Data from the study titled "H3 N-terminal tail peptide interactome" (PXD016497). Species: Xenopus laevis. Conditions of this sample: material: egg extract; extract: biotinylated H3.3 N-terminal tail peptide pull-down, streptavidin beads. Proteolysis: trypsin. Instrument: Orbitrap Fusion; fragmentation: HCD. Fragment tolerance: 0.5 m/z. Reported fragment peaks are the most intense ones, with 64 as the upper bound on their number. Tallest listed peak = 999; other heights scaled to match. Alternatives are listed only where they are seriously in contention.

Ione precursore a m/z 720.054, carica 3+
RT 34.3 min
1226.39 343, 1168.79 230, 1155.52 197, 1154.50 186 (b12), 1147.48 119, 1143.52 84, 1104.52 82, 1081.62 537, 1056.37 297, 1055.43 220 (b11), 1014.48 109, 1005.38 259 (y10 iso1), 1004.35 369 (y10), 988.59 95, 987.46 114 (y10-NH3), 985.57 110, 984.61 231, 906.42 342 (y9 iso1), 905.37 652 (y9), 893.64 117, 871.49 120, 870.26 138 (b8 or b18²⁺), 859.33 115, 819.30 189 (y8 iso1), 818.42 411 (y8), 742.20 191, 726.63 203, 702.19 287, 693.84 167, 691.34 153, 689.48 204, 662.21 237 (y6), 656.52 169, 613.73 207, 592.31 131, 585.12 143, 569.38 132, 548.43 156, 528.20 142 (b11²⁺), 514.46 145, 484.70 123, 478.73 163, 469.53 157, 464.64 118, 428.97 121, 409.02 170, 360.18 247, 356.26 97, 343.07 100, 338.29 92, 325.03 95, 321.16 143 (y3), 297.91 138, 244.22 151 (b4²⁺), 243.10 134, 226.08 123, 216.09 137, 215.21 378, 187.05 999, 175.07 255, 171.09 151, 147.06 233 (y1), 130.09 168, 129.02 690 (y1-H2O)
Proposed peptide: TKEQANVVGGAVVSGVNQVSSK
Chance of being right: 99%
Calculated mass: 2157.1390 Da
Matched intensity: 33%
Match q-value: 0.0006
Measured neutral mass: 2157.140 Da
Order not fixed by the main ion series: T1-Q4, A5-A11, G15-V16, N17-V19